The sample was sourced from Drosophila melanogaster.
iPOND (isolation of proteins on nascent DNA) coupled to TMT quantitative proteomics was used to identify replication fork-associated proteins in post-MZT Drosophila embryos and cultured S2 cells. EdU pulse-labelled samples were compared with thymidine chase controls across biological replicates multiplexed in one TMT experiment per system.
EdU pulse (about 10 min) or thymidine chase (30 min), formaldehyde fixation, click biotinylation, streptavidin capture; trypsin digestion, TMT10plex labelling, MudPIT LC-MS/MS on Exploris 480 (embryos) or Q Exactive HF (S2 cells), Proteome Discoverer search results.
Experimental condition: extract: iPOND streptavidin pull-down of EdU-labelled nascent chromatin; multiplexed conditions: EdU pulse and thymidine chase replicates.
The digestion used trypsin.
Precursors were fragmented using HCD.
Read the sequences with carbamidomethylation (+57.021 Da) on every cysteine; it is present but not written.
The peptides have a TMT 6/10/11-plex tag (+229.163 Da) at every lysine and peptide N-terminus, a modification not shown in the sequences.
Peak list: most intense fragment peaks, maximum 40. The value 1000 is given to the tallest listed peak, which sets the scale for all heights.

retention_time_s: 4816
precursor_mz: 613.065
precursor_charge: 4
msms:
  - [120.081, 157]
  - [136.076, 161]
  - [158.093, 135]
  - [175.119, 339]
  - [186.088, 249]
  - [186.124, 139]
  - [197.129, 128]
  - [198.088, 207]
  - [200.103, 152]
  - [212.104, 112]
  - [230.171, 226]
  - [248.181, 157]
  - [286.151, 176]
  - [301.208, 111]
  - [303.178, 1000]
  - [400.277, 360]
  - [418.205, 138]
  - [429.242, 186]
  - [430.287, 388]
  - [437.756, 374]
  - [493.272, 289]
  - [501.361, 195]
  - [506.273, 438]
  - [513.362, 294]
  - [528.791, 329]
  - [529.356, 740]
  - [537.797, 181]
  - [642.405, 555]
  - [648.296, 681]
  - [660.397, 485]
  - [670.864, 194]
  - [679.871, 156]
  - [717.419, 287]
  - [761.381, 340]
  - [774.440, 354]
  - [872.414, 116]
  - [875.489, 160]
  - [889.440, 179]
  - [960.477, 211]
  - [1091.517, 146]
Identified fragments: 175.119 -> y1 | 303.178 -> y2 | 418.205 -> y3 | 648.296 -> y5 | 761.381 -> y6 | 889.440 -> y7 | 960.477 -> y8 | 1091.517 -> y9 | 430.287 -> b2 | 529.356 -> b3 | 660.397 -> b4 | 717.419 -> b5 | 774.440 -> b6 | 875.489 -> b7 | 158.093 -> y1-NH3 | 286.151 -> y2-NH3 | 872.414 -> y7-NH3 | 501.361 -> a3 | 186.088 -> internal AN | 200.103 -> internal QA | 230.171 -> tag ion
Candidates, best first:
1) ISVMGGTQAANVMAQITEDQR, 99%
PTMs: only the fixed ones | Backbone bonds with an ion: 14 of 20 | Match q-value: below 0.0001 | Source protein: Probable methylcrotonoyl-CoA carboxylase beta chain, mitochondrial (Mccc2, Q9V9A7) | Observed mass: 2448.231 Da